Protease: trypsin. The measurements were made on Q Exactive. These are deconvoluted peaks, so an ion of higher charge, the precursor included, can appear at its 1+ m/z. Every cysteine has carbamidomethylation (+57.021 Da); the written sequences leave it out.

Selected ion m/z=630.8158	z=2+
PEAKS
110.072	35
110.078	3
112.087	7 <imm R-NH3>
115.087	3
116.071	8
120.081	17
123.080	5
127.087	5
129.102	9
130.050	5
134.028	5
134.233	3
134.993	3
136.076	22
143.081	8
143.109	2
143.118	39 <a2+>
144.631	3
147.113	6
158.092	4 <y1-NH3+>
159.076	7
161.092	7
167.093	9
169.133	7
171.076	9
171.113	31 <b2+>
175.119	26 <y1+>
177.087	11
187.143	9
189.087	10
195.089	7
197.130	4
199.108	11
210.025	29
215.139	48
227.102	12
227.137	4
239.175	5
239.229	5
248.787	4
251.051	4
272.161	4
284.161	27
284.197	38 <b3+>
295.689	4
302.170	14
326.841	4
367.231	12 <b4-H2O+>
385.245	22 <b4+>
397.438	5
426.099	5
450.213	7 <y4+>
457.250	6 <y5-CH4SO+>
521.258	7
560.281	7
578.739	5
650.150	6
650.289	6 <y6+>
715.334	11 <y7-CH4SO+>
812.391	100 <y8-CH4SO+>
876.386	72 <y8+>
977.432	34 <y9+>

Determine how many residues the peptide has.
A total of 12 residues.

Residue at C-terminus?
Arginine, R.

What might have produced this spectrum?
GLITPEEAAGM(+15.99)R
Conf.: 0.99

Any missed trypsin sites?
No missed sites.

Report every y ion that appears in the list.
y1, y4, y6, y8 and y9.

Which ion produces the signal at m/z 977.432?
That's y9+ at m/z 977.432, in other words the last 9 residues (TPEEAAGMR), charge 1+.